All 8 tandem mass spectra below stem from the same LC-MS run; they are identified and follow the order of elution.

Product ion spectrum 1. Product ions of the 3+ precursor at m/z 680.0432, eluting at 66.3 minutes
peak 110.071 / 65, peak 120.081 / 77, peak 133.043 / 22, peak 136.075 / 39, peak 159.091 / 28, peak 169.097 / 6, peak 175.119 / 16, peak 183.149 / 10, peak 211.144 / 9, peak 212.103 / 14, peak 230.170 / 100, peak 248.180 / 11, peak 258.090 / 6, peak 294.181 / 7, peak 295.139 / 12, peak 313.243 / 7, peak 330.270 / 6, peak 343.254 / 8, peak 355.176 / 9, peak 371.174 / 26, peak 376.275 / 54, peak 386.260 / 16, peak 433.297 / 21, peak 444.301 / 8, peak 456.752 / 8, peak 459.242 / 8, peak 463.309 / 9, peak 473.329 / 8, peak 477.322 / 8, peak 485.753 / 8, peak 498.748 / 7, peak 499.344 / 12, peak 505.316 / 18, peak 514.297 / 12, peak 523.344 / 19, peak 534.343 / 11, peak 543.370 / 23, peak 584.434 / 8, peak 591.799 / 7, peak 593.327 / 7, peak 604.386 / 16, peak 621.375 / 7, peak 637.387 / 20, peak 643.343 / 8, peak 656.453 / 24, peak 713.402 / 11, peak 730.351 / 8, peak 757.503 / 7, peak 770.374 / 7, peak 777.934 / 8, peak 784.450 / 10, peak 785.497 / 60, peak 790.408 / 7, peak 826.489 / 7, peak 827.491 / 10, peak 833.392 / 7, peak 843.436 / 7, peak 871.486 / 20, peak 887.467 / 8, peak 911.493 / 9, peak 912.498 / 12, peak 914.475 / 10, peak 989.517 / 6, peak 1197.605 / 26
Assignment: C(+57.02)PLLK(+229.16)PWALTFSYGR, probability 0.85
Peak assignments: y1 +R (175.119), y6 (730.351), y7 +L (843.436), y8 +A (914.475), y10 +PW (1197.605), y11++ +K(+229.16) (777.934), b2 +C(+57.02)P (258.090), b3 +L (371.174), a1 (133.043), int PWA (355.176), int LLK(+229.16) (584.434), imm. F (120.081), imm. Y (136.075), imm. W (159.091), intact tag (230.170)

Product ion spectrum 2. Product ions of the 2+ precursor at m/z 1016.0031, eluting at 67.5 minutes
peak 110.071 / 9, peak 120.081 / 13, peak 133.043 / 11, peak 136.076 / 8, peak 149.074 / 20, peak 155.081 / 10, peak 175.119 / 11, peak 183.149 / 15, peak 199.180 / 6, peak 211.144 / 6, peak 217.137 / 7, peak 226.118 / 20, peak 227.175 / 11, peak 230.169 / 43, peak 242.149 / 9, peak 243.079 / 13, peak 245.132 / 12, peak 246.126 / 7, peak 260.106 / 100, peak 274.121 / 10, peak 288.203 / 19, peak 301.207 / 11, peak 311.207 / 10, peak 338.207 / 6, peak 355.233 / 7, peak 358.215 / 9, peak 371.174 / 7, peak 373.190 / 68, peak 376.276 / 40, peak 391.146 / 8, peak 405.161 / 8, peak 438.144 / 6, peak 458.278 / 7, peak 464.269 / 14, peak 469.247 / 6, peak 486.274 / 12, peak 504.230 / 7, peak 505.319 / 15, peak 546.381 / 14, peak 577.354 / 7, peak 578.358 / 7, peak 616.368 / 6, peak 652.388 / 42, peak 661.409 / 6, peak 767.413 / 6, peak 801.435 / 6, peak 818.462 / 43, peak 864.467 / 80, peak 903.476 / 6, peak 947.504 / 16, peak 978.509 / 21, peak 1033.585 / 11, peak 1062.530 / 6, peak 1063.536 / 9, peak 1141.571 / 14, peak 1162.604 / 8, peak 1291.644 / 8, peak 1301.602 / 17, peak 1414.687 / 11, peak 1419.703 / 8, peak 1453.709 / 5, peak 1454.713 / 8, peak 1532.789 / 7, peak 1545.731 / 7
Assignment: MQLIMLC(+57.02)YNPDFEK(+229.16), probability 0.99
Peak assignments: y1 +K(+229.16) (376.276), y2 +E (505.319), y3 +F (652.388), y4 +D (767.413), y5 +P (864.467), y6 +N (978.509), y7 +Y (1141.571), y8 +C(+57.02) (1301.602), y9 +L (1414.687), y10 +M (1545.731), b2 +MQ (260.106), b3 +L (373.190), b4 +I (486.274), b2-NH3 (243.079), b4-NH3 (469.247), a4 (458.278), int LI-CO (199.180), int IM-CO (217.137), int LI (227.175), int QL (242.149), int IM (245.132), int LC(+57.02)-CO (246.126), int LC(+57.02) (274.121), int QLI (355.233), int LIM (358.215), int MLC(+57.02) (405.161), int C(+57.02)YN (438.144), imm. F (120.081), imm. C(cam) (133.043), imm. Y (136.076), intact tag (230.169)

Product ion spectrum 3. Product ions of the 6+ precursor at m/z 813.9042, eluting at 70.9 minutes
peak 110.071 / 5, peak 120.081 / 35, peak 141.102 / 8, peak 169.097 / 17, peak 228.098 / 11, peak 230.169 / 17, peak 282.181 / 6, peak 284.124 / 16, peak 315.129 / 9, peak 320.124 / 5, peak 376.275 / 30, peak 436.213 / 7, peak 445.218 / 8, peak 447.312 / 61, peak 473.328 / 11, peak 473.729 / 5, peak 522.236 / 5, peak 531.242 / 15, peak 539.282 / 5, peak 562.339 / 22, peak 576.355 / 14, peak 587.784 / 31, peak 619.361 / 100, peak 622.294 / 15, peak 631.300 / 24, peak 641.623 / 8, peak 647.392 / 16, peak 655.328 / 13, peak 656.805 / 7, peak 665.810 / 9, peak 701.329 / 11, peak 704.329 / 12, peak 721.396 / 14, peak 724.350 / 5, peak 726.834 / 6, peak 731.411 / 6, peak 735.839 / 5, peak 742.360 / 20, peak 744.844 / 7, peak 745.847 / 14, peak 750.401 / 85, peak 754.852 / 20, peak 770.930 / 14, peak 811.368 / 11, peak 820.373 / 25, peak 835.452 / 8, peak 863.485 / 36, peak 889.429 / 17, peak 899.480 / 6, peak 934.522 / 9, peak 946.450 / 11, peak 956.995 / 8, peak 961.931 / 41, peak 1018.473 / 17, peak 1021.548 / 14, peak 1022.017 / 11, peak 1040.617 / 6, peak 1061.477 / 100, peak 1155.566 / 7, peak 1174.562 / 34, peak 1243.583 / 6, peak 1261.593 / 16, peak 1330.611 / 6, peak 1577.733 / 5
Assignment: (+229.16)-AHC(+57.02)LSEVEHDTMPADLP(+15.99)AIAADFVEDQEVC(+57.02)K(+229.16)NYAEAK(+229.16) as its M+1 isotope, probability 0.90
Peak assignments: y1 +K(+229.16) (376.275), y2 +A (447.312), y3 +E (576.355), y4 +A (647.392), y8++ (721.396), y9++ +V (770.930), y10++ +E (835.452), y11++ +Q (899.480), y12++ +D (956.995), b8 (1155.566), b10++ +HD (704.329), b11++ +T (754.852), b12++ +M (820.373), b15++ +PAD (961.931), b15+++ (641.623), b16++ +L (1018.473), b11-H2O++ (745.847), b12-H2O++ (811.368), int PAD (284.124), int VC(+57.02)K(+229.16)N (731.411), imm. H (110.071), imm. F (120.081), intact tag (230.169)

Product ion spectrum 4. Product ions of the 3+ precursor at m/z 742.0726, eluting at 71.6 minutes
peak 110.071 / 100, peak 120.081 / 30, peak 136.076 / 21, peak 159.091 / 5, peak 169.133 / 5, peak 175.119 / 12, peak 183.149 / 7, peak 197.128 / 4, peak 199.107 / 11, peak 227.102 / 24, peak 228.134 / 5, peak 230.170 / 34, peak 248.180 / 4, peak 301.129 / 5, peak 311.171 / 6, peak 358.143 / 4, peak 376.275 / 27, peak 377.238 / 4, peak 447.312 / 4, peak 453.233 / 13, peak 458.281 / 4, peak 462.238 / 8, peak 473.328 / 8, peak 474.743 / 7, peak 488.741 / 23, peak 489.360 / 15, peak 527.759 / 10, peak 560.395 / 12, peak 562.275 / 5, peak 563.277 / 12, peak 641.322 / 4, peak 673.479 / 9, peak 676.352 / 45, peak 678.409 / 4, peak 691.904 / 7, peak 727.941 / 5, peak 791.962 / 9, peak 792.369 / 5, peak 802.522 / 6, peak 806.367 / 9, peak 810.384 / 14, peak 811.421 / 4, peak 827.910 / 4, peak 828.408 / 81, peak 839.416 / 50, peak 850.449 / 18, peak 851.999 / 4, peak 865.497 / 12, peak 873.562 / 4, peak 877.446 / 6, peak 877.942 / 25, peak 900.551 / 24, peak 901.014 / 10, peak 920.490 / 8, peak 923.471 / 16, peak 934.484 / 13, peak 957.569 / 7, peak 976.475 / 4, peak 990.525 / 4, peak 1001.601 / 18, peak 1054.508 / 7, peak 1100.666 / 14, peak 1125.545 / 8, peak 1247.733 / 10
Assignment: (+229.16)-MSLDYHFVTPLTSLTIR as its M+1 isotope, probability 0.90
Peak assignments: y1 +R (175.119), y8 (900.551), y9 +T (1001.601), y10 +V (1100.666), y11 +F (1247.733), b4 (676.352), b5 +Y (839.416), b6 +H (976.475), b6++ (488.741), b7++ +F (562.275), a5 (811.421), imm. H (110.071), imm. F (120.081), imm. Y (136.076), intact tag (230.170)

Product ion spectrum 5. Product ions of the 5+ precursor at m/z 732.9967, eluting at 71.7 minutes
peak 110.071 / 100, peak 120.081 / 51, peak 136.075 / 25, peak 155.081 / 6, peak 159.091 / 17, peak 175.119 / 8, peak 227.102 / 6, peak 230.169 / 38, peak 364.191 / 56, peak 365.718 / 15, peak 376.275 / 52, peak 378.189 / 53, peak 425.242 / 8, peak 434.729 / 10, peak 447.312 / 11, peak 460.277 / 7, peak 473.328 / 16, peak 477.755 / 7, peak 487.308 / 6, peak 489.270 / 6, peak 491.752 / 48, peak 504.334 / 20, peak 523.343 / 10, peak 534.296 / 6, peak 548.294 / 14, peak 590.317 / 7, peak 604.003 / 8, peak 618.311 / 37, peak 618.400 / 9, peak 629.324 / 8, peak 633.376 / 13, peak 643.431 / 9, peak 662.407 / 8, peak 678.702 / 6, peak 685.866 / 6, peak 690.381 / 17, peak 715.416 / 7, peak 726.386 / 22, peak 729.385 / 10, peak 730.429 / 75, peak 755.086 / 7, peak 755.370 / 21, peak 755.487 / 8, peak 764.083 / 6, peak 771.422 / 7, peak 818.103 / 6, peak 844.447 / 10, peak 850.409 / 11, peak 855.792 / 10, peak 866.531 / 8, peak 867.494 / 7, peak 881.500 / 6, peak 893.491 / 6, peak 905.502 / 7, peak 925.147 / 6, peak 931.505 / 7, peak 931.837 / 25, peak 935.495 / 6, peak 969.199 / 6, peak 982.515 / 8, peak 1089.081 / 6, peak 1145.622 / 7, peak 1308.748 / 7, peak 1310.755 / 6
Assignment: (+229.16)-VC(+57.02)EHLNLLEK(+229.16)DYFGLLFQDHPEQK(+229.16) as its M+1 isotope, probability 0.99
Peak assignments: y1 +K(+229.16) (376.275), y2 +Q (504.334), y3 +E (633.376), y4 +P (730.429), y4++ (365.718), y5 +H (867.494), y8++ +FQD (629.324), y9++ +L (685.866), y12++ +FGL (844.447), y16+++ (818.103), y17+++ +L (855.792), y19+++ +NL (931.505), y20+++ +L (969.199), b2 +(+229.16)-VC(+57.02) (489.270), b3 +E (618.311), b4 +H (755.370), b4++ (378.189), b5++ +L (434.729), b6++ +N (491.752), b7++ +L (548.294), b11++ (905.502), b11+++ (604.003), b14++ +YFG (1089.081), b14+++ (726.386), b15++ +L (1145.622), b15+++ (764.083), b18+++ +LFQ (893.491), y2-NH3 (487.308), y5-H2O++ (425.242), a3 (590.317), p-NH3^5 (729.385), int PE (227.102), int LEK(+229.16)D (715.416), imm. H (110.071), imm. F (120.081), imm. Y (136.075), intact tag (230.169), y19+++ isotope (931.837)

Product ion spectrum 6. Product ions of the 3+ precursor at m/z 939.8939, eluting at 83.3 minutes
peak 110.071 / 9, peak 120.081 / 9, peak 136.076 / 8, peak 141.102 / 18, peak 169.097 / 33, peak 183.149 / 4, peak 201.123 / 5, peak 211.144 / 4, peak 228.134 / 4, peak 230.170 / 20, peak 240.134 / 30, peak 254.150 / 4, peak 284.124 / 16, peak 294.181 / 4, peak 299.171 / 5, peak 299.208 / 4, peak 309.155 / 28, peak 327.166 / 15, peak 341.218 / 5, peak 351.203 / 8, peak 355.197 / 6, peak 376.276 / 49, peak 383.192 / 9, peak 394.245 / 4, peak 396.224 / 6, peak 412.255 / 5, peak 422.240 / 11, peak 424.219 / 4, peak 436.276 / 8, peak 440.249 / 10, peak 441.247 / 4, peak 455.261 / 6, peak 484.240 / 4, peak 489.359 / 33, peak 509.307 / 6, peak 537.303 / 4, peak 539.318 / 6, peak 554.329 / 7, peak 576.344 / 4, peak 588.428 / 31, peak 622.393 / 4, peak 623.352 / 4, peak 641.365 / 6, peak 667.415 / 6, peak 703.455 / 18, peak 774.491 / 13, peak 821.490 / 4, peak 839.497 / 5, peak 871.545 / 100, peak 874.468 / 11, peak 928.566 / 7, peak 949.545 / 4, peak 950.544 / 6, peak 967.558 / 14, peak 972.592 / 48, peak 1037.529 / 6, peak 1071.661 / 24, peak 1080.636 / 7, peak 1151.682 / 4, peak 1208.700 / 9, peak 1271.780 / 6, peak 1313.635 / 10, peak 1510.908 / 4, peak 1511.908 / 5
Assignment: VGGINLLTAGALAGVPAASLVTPADVIK(+229.16), probability 0.99
Peak assignments: y1 +K(+229.16) (376.276), y2 +I (489.359), y3 +V (588.428), y4 +D (703.455), y5 +A (774.491), y6 +P (871.545), y6++ (436.276), y7 +T (972.592), y8 +V (1071.661), y10 +SL (1271.780), y13 +PAA (1510.908), b5 (441.247), b6 +L (554.329), b7 +L (667.415), b9 +TA (839.497), b11 +GA (967.558), b12 +L (1080.636), b13 +A (1151.682), b14 +G (1208.700), b5-NH3 (424.219), b6-NH3 (537.303), b9-H2O (821.490), b11-H2O (949.545), int PA-CO (141.102), int PA (169.097), int SL (201.123), int IN (228.134), int PAA (240.134), int GVP (254.150), int PAD (284.124), int PAAS (327.166), int INL (341.218), int PADV (383.192), int PAASL (440.249), int PAASLV (539.318), intact tag (230.170), y13 isotope (1511.908)

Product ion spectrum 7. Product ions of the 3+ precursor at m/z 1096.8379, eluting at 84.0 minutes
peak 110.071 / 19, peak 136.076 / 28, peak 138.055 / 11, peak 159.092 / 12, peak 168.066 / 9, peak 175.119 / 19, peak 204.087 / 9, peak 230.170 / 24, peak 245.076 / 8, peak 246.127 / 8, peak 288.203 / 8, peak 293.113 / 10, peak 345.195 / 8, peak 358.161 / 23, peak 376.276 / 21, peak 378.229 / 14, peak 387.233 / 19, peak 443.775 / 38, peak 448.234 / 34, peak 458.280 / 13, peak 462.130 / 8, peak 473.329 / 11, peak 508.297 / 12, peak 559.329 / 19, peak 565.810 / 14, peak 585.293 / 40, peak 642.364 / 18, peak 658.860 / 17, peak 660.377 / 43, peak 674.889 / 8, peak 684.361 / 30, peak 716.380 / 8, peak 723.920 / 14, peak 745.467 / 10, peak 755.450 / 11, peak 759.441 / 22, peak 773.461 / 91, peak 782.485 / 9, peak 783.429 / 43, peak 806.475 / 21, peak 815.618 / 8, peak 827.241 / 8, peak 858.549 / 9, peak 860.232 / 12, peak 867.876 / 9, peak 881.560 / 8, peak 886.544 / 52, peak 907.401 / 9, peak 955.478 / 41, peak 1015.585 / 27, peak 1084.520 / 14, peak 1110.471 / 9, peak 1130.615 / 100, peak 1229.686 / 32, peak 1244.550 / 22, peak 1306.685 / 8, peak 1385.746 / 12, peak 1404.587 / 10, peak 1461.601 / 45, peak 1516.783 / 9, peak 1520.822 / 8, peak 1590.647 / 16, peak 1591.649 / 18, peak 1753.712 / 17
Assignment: (+229.16)-DLTTLLEDVSSMYEGC(+57.02)C(+57.02)EGDVVHC(+57.02)IR as its M+1 isotope, probability 0.99
Peak assignments: y1 +R (175.119), y2 +I (288.203), y3 +C(+57.02) (448.234), y4 +H (585.293), y5 +V (684.361), y6 +V (783.429), y8 +GD (955.478), y9 +E (1084.520), y10 +C(+57.02) (1244.550), y11 +C(+57.02) (1404.587), y12 +G (1461.601), y13 +E (1590.647), y14 +Y (1753.712), b1 +(+229.16)-D (345.195), b2 +L (458.280), b3 +T (559.329), b4 +T (660.377), b5 +L (773.461), b6 +L (886.544), b7 +E (1015.585), b8 +D (1130.615), b9 +V (1229.686), b4-H2O (642.364), b5-H2O (755.450), b11-H2O (1385.746), b12-H2O (1516.783), a5 (745.467), a6 (858.549), int ED (245.076), int YE (293.113), int LED (358.161), int C(+57.02)EGD (462.130), imm. H (110.071), imm. Y (136.076), intact tag (230.170), y13 isotope (1591.649)

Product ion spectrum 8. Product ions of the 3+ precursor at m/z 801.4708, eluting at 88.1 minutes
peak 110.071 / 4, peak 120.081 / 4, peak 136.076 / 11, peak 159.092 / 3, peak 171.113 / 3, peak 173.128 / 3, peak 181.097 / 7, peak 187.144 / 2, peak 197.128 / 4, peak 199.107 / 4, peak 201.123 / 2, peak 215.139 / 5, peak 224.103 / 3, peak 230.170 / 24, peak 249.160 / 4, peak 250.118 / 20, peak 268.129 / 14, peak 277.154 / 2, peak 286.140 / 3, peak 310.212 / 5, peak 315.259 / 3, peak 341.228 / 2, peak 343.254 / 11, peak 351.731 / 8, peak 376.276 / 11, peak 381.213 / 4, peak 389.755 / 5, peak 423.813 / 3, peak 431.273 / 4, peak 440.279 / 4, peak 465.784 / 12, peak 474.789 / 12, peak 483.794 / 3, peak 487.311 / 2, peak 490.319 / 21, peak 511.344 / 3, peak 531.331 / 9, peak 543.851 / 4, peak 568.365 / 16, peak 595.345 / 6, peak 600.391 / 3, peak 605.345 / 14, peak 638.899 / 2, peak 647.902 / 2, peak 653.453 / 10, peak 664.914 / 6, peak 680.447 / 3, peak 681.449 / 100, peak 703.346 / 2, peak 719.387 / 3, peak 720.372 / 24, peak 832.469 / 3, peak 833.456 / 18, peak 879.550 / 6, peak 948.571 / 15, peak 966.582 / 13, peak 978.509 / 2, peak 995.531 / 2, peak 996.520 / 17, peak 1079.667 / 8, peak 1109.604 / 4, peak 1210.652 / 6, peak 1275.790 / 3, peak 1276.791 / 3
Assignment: (+229.16)-LPAGLPTSLLTLYLDN(+0.98)NK(+229.16), probability 0.98
Peak assignments: y1 +K(+229.16) (376.276), y2 +N (490.319), y3 +N(+0.98) (605.345), y4 +D (720.372), y5 +L (833.456), y6 +Y (996.520), y7 +L (1109.604), y8 +T (1210.652), b1 +(+229.16)-L (343.254), b3 +PA (511.344), b4 +G (568.365), b5 +L (681.449), b7 +PT (879.550), b8 +S (966.582), b9 +L (1079.667), y4-NH3 (703.346), y6-H2O (978.509), b8-H2O (948.571), b11-H2O (1275.790), a1 (315.259), a5 (653.453), int GL (171.113), int SL-CO (173.128), int PT-H2O (181.097), int LT-CO (187.144), int LT-H2O (197.128), int PT (199.107), int SL (201.123), int LT (215.139), int LY-CO (249.160), int PTS-H2O (268.129), int LY (277.154), int PTS (286.140), imm. Y (136.076), intact tag (230.170), b11-H2O isotope (1276.791)

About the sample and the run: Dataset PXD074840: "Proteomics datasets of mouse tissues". organism=Mus musculus. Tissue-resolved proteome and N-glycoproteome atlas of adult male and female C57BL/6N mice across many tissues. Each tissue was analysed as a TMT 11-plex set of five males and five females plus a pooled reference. Experimental condition: strain: C57BL/6N; sex: male and female mixed in TMT set. The peptides result from digestion with trypsin. The mass spectrometer used was Orbitrap Exploris 240, with HCD as the fragmentation method.